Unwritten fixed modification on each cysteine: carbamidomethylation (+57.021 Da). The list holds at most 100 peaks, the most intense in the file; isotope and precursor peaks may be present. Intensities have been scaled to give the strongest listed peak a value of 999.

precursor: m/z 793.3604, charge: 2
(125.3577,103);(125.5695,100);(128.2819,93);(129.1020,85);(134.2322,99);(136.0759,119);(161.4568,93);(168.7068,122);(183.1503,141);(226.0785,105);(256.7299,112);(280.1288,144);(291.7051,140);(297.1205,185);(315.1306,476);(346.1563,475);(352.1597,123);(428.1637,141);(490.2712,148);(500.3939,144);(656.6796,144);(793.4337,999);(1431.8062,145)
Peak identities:
136.0759 Y immonium
280.1288 y2
297.1205 b3-H2O
315.1306 b3
346.1563 int(CGK)
428.1637 b4-H2O
490.2712 y4
Peptide: EANMAAYCGKPINF
ID confidence: 0.60
Observed mass: 1584.706 Da

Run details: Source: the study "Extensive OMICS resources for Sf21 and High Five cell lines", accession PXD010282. Organisms in this study: Spodoptera frugiperda and Trichoplusia ni. Recorded for this sample: strain: High Five; material: cells; extract: tryptic peptides, high pH reversed-phase prefractionated; method: MaxQuant Andromeda peak list, HCD FTMS. Digestion enzyme: trypsin. Peaks come from MaxQuant's processed lists, in which most multiply charged fragments are given as 1+.